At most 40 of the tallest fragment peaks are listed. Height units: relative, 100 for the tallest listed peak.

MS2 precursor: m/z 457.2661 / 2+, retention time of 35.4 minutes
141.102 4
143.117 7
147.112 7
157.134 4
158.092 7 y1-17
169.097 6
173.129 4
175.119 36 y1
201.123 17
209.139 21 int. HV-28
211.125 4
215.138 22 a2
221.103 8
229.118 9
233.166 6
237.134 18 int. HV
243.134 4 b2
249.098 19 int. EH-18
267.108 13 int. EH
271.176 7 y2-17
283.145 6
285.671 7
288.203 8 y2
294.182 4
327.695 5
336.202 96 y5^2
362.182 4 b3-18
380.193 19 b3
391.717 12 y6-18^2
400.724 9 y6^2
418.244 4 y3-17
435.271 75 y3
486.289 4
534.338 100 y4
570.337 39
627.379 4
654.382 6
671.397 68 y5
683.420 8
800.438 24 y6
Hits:
* LEHVFIR (99%)
Modified residues: none; Chemical formula: C43H68N12O10; Monoisotopic mass: 912.5181 Da; Precursor mass error: -0.5 ppm; Share of listed intensity explained: 78%; Bond coverage: 6 of 6; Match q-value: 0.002; Neutral mass: 912.518 Da

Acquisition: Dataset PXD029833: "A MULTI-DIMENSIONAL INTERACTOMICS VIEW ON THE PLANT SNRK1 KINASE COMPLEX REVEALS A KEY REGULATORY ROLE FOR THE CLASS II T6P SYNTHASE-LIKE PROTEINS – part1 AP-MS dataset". Source species: Arabidopsis thaliana. The proteins underwent trypsin digestion.